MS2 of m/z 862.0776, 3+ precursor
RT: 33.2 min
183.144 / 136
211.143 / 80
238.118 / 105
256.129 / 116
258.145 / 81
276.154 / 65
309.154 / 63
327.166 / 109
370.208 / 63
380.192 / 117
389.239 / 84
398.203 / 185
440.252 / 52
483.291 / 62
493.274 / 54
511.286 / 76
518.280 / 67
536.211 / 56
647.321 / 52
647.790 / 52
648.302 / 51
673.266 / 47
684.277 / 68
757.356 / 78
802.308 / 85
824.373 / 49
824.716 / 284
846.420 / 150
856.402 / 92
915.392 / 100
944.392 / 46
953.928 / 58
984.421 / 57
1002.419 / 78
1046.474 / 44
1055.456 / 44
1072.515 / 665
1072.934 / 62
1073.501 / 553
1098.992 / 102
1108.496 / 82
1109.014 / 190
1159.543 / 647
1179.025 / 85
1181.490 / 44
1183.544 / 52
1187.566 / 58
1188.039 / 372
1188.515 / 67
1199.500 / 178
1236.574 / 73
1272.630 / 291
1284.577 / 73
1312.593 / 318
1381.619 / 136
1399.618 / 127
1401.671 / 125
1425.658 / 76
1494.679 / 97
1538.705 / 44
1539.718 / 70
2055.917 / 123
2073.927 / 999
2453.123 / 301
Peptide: LPGTAAPAHDDHELSPEAQEEIEK - 0.99
Mods: none
Theoretical neutral mass: 2583.2089 Da
Precursor error: +0.8 ppm
Intensity explained: 63%
Cleavages seen: 15 of 23
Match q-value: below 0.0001
From protein: BAR domain-containing protein (SMACR_12585, A0A8S9A0N5)
Species: Sordaria macrospora
Residues the ladder does not order: G3-T4, P7-D11, P16-E17, A18-Q19, E23-K24
Annotation:
  211.143 b2
  238.118 internal PGT-H2O
  256.129 internal PGT
  258.145 y2-H2O
  276.154 y2
  327.166 internal PGTA
  380.192 internal HEL
  389.239 y3
  398.203 internal PGTAA
  440.252 b5
  483.291 a6
  493.274 b6-H2O
  511.286 b6
  518.280 y4
  536.211 internal PAHDD
  647.321 y5
  647.790 b13-H2O^2+
  673.266 internal PAHDDH
  684.277 internal PEAQEE
  824.373 y23^3+
  846.420 y7
  856.402 precursor-NH3^3+
  1046.474 b11
  1072.515 y9
  1108.496 y20^2+
  1159.543 y10
  1179.025 y22-NH3^2+
  1183.544 b12
  1272.630 y11
  1312.593 b13
  1401.671 y12
  1425.658 b14
  1494.679 b15-H2O
  2055.917 y18-H2O
  2073.927 y18
  2453.123 y23-H2O

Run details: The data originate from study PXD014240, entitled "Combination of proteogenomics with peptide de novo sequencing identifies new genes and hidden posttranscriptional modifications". Sample source (organism): Sordaria macrospora. The sample: strain: R19027 (wild type); genotype: wild type; genome: PRJNA391581; material: mycelium; time: 7 days; medium: BMM liquid medium; method: trypsin digestion, pH 8. The peptides result from digestion with trypsin.